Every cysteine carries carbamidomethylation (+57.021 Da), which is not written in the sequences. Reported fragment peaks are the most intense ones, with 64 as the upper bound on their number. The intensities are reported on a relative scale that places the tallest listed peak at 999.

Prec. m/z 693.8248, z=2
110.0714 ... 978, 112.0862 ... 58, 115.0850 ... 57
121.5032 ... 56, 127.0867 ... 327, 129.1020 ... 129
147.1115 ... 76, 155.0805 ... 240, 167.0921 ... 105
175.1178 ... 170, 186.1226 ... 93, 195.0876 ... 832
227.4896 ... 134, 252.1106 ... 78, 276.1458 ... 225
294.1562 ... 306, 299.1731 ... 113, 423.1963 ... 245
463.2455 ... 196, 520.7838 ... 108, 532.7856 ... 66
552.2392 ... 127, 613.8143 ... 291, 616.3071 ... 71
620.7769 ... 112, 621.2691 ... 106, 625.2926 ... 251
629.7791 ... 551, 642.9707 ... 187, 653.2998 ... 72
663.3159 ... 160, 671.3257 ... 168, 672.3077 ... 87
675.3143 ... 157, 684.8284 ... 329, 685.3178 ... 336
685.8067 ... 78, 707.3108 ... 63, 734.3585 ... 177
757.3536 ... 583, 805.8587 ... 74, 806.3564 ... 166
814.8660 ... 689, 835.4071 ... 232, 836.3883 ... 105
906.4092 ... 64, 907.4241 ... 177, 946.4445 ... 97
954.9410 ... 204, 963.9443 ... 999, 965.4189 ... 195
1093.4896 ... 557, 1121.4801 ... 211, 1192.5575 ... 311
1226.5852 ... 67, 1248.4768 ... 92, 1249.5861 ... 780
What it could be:
#1 HGVEETAAECRK: very high
Molecular formula: C55H91N19O21S | Calculated monoisotopic mass: 1385.6358 Da | Intensity explained: 50% | Backbone bonds with an ion: 9 of 11 | Organism: Bos taurus | Neutral mass: 1385.635 Da | Stretches of unproven order: A8-E9, C10-R11
Explained peaks: 110.0714 -> immonium H, 195.0876 -> b2, 1249.5861 -> y11, 1093.4896 -> y9, 685.3178 -> precursor-NH3++, 684.8284 -> precursor-H2O++, 1192.5575 -> y10, 294.1562 -> b3, 625.2926 -> y11++, 423.1963 -> b4, 835.4071 -> y7, 276.1458 -> b3-H2O, 463.2455 -> y3, 734.3585 -> y6, 663.3159 -> y5, 129.1020 -> y1-H2O, 552.2392 -> b5, 620.7769 -> b11++, 167.0921 -> a2, 946.4445 -> y8-H2O, 147.1115 -> y1, 653.2998 -> b6, 906.4092 -> b9-H2O, 112.0862 -> immonium R-NH3

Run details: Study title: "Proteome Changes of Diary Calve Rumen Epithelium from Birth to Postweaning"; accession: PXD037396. The sample analysed here came from Bos taurus. Sample conditions: strain: Holstein; material: rumen epithelium. The proteins were cleaved with trypsin. Instrument: Q Exactive HF; fragmentation: HCD.